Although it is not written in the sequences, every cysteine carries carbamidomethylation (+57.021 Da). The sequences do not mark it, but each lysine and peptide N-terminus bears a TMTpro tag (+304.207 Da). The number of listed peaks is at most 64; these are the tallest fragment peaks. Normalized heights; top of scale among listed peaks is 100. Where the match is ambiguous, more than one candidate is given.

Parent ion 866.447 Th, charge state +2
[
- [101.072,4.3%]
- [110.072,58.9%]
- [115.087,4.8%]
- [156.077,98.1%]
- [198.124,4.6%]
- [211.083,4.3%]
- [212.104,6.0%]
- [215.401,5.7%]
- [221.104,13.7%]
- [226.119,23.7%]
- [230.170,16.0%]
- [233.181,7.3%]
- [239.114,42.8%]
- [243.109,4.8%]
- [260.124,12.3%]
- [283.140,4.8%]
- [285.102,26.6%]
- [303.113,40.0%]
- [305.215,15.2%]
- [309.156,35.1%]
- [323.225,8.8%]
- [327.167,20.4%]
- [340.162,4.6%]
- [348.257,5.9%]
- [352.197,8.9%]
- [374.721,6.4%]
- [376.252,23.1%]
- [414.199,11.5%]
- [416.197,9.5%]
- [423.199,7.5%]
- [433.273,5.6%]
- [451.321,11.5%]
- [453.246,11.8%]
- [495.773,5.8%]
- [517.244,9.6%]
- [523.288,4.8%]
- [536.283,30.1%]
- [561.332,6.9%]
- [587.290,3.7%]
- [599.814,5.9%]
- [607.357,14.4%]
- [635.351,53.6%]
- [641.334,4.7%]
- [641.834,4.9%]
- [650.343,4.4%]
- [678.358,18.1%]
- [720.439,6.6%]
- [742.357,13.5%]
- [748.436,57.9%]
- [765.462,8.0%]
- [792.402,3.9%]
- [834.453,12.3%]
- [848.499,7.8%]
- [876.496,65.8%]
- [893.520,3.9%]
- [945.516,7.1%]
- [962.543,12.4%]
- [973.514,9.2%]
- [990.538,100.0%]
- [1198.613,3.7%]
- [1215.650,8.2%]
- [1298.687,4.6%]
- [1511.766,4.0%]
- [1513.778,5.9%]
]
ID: ACVLQNPQTIM(ox)H
Match confidence: almost certain
Modifications: oxidation on M11 | Calculated monoisotopic mass: 1730.8769 Da | Protein: NAD kinase (NADK, O95544) | Location: 78-89 | Protein's organism: Homo sapiens | Neutral mass: 1730.879 Da | Cleavage: one end was not made by the enzyme
Fragment ions:
[
- [101.072,4.3%] = imm. Q
- [110.072,58.9%] = imm. H
- [115.087,4.8%] = n/a
- [156.077,98.1%] = y1+
- [198.124,4.6%] = internal PQ-CO
- [211.083,4.3%] = n/a
- [212.104,6.0%] = internal NP
- [215.401,5.7%] = n/a
- [221.104,13.7%] = n/a
- [226.119,23.7%] = internal PQ
- [230.170,16.0%] = n/a
- [233.181,7.3%] = n/a
- [239.114,42.8%] = y2-CH4SO+
- [243.109,4.8%] = internal QN
- [260.124,12.3%] = n/a
- [283.140,4.8%] = n/a
- [285.102,26.6%] = y2-H2O+
- [303.113,40.0%] = y2+
- [305.215,15.2%] = intact tag
- [309.156,35.1%] = internal PQT-H2O
- [323.225,8.8%] = n/a
- [327.167,20.4%] = internal PQT
- [340.162,4.6%] = internal QNP
- [348.257,5.9%] = a1+
- [352.197,8.9%] = y3-CH4SO+
- [374.721,6.4%] = n/a
- [376.252,23.1%] = b1+
- [414.199,11.5%] = n/a
- [416.197,9.5%] = y3+
- [423.199,7.5%] = n/a
- [433.273,5.6%] = n/a
- [451.321,11.5%] = n/a
- [453.246,11.8%] = y4-CH4SO+
- [495.773,5.8%] = n/a
- [517.244,9.6%] = y4+
- [523.288,4.8%] = n/a
- [536.283,30.1%] = b2+
- [561.332,6.9%] = n/a
- [587.290,3.7%] = internal PQTIM(ox)
- [599.814,5.9%] = n/a
- [607.357,14.4%] = a3+
- [635.351,53.6%] = b3+
- [641.334,4.7%] = n/a
- [641.834,4.9%] = n/a
- [650.343,4.4%] = n/a
- [678.358,18.1%] = y6-CH4SO+
- [720.439,6.6%] = a4+
- [742.357,13.5%] = y6+
- [748.436,57.9%] = b4+
- [765.462,8.0%] = n/a
- [792.402,3.9%] = y7-CH4SO+
- [834.453,12.3%] = precursor-CH4SO++
- [848.499,7.8%] = a5+
- [876.496,65.8%] = b5+
- [893.520,3.9%] = n/a
- [945.516,7.1%] = n/a
- [962.543,12.4%] = a6+
- [973.514,9.2%] = b6-NH3+
- [990.538,100.0%] = b6+
- [1198.613,3.7%] = b8-NH3+
- [1215.650,8.2%] = b8+
- [1298.687,4.6%] = b9-H2O+
- [1511.766,4.0%] = n/a
- [1513.778,5.9%] = n/a
]

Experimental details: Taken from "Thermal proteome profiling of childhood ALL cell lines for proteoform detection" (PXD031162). Taxonomy: Homo sapiens. Conditions of this sample: material: cells; health: childhood B cell precursor acute lymphoblastic leukemia; extract: soluble protein after heat treatment; fraction: 55. Protease: trypsin. How were the spectra acquired? On Q Exactive HF, using HCD.